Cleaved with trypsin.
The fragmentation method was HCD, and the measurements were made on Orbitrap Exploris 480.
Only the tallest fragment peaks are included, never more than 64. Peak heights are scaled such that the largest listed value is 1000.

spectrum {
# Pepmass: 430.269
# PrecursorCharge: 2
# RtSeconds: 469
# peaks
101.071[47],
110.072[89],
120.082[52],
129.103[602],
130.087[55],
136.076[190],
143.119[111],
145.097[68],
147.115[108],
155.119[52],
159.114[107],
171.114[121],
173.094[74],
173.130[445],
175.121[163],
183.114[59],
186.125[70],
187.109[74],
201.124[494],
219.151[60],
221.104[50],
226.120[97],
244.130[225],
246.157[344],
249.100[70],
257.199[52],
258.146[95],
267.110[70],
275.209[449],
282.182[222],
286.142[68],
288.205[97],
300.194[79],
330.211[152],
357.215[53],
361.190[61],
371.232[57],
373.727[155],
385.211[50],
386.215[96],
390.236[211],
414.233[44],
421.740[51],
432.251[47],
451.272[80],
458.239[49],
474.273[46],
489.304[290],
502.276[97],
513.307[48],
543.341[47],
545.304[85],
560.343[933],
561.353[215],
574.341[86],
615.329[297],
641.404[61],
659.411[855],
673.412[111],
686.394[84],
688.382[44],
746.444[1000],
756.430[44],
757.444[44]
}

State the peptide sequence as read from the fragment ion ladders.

The uncharged mass of the precursor at m/z 430.269 (2+) is 858.523 Da.

y series from the C-terminal end, starting value H2O + H+ (19.018):
y1 147.115: +128.097 = K
y2 275.209: +128.094 = K
y3 390.236: +115.027 = D
y4 489.304: +99.068 = V
y5 560.343: +71.039 = A
y6 659.411: +99.068 = V
y7 746.444: +87.033 = S
End of the y ladder to MH+: 113.09 = L/I

We read the b series from the N-terminus, starting from a proton (1.007):
b2 201.124: +200.117 = a mass that would fit L/I + S, or T + V
b3 300.194: +99.070 = V
b4 371.232: +71.038 = A

For the matched peptide, LSVAVDKK, the calculated mass is 858.517 Da. The masses do not tell L from I, so that choice is not read from the ladders.

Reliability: firm, 99%
Identified fragments:
147.12: y1
275.21: y2
390.24: y3
489.30: y4
560.34: y5
659.41: y6
330.21: y6^2+
746.44: y7
373.73: y7^2+
201.12: b2
300.19: b3
371.23: b4
357.22: b7^2+
129.10: y1-H2O
130.09: y1-NH3
257.20: y2-H2O
641.40: y6-H2O
183.11: b2-H2O
282.18: b3-H2O
173.13: a2
143.12: internal-VA-CO
159.11: internal-SV-CO
171.11: internal-VA
187.11: internal-SV
244.13: internal-DK
258.15: internal-SVA
286.14: internal-AVD
385.21: internal-VAVD